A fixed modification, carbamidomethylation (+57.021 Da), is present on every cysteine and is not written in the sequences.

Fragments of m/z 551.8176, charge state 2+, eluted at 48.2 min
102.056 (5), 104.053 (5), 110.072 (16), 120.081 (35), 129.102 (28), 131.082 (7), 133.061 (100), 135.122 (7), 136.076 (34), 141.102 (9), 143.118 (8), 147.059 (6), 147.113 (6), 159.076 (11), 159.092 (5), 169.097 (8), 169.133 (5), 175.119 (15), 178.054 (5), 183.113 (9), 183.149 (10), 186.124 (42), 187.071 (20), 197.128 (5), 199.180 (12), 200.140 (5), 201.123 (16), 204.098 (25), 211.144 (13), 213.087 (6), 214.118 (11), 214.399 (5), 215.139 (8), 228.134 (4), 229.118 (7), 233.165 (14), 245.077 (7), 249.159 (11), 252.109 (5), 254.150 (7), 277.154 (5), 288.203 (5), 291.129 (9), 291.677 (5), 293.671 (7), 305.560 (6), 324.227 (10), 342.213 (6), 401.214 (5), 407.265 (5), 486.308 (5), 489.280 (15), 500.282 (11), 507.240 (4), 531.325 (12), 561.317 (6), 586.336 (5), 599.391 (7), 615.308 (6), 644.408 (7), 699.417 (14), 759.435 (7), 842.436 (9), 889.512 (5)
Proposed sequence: NVKFPILSAN
ID confidence: 99%
Modified residues: none
Chemical formula: C51H83N13O14
Intensity explained: 51%
Bonds covered: 8 of 9
Observed mass: 1101.621 Da
Specificity: one end was not made by the enzyme
Residues the ladder does not order: N1-V2
Matched peaks: 133.06 (y1+) | 204.10 (y2+) | 291.13 (y3+) | 889.51 (y8+) | 214.12 (b2+) | 342.21 (b3+) | 489.28 (b4+) | 586.34 (b5+) | 293.67 (b5++) | 699.42 (b6+) | 187.07 (y2-NH3+) | 186.12 (a2+) | 131.08 (int. SA-CO) | 159.08 (int. SA) | 183.11 (int. LS-H2O) | 183.15 (int. PI-CO) | 201.12 (int. LS) | 211.14 (int. PI) | 324.23 (int. PIL) | 486.31 (int. KFPI) | 120.08 (Imm-F)

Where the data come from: Sample: Mus musculus. Sample conditions: treatment: pulsed SILAC heavy lysine diet. Digest: trypsin. MS/MS fragmentation: HCD.